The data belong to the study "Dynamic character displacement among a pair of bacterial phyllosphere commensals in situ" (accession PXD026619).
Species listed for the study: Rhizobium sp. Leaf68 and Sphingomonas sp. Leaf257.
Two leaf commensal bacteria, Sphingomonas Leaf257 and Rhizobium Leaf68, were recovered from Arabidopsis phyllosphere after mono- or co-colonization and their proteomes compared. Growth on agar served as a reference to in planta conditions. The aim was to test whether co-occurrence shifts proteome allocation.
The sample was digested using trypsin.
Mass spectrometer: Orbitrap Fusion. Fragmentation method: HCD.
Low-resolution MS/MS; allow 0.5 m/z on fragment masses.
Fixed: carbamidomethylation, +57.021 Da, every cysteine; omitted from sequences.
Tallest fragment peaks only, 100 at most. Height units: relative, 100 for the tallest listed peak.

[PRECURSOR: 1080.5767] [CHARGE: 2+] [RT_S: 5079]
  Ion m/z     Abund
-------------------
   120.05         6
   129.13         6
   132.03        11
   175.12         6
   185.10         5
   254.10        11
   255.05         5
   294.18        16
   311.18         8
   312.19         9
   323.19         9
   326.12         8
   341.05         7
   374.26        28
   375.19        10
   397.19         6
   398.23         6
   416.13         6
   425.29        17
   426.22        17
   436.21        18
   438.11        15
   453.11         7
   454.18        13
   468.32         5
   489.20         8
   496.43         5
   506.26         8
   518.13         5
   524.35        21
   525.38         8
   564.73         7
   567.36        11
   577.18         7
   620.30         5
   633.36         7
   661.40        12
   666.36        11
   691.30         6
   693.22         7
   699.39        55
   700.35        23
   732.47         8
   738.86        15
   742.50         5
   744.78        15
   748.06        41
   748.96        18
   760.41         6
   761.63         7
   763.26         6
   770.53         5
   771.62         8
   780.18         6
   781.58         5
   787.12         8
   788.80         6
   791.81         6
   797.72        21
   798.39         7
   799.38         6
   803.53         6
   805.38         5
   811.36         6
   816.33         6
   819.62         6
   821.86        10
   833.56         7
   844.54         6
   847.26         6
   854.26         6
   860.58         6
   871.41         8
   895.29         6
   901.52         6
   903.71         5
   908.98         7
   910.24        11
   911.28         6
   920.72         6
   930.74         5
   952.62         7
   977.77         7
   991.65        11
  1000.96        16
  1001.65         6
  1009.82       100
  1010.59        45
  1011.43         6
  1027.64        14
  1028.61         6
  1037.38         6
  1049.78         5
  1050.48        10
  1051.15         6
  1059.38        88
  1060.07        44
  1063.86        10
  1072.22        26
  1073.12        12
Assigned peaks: y1 +R (175.12), y4 +AAG (374.26), y5 +D (489.20), y7 +PI (699.39), y8 +V (798.39), y10 +QT (1027.64), y15++ (748.06), y16++ +V (797.72), y20++ (1009.82), b4 (454.18), b5 +I (567.36), b6 +V (666.36), b7 +H (803.53), b8 +G (860.58), b3-H2O (323.19), b4-H2O (436.21), y4 13C (375.19), y7 13C (700.35), y10 13C (1028.61)
Possible identities:
  (+43.01)-VPTLIVHGTGDQTVPIDAAGR [0.90]
Monoisotopic mass: 2159.1335 Da
Matched intensity: 32%
Bonds covered: 12 of 20
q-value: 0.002
Neutral mass: 2159.139 Da
Stretches of unproven order: P2-L4, T9-D11, Q12-T13, P15-I16, A18-G20